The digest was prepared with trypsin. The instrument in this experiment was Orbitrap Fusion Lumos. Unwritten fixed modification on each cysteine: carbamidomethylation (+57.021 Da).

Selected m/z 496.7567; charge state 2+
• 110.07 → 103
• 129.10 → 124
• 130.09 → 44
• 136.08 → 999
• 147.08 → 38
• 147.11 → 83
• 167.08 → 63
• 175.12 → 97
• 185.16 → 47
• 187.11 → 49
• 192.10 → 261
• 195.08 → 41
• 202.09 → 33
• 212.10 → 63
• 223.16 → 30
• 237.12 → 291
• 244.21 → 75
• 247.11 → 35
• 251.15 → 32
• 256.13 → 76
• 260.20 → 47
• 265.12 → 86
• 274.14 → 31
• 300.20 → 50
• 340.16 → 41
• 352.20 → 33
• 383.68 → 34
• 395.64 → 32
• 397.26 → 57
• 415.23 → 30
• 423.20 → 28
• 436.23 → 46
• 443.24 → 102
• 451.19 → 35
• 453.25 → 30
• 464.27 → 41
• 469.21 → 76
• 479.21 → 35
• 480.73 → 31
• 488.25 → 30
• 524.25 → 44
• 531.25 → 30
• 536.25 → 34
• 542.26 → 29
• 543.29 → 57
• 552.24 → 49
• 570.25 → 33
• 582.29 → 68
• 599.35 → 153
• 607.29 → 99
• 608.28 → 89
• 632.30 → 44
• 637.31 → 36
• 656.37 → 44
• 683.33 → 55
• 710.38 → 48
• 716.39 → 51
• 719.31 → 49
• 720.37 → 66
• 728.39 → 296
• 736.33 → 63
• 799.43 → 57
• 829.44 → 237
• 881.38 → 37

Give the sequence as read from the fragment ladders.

The 2+ precursor ion, m/z 496.7567, has neutral mass 991.499 Da.

We read the y series from the C-terminus, starting from water plus a proton (19.018):
y1 147.11: +128.09 = K
y2 260.20: +113.09 = L/I
y3 397.26: +137.06 = H
y5 599.35: +202.09 = a gap consistent with A + M, or T + T
y6 728.39: +129.04 = E
y7 829.44: +101.05 = T
Interval from the last y ion to the full peptide (MH+): 163.07 = Y

What the steps support is YTE(202.09 Da)HLK; they leave the rest open. L is written for L/I.

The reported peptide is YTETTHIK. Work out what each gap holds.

TT weighs 202.095, for the gap of 202.09.
Calculated mass 991.497 Da; observed 991.499 Da.

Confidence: firm
What each peak is: 147.11 is y1; 260.20 is y2; 397.26 is y3; 599.35 is y5; 728.39 is y6; 829.44 is y7; 415.23 is y7^2; 265.12 is b2; 129.10 is y1-18; 130.09 is y1-17; 710.38 is y6-18; 247.11 is b2-18; 237.12 is a2; 223.16 is HI-28 internal; 251.15 is HI internal; 340.16 is TTH internal; 352.20 is THI internal; 453.25 is TTHI internal; 469.21 is ETTH internal; 110.07 is imm. H; 136.08 is imm. Y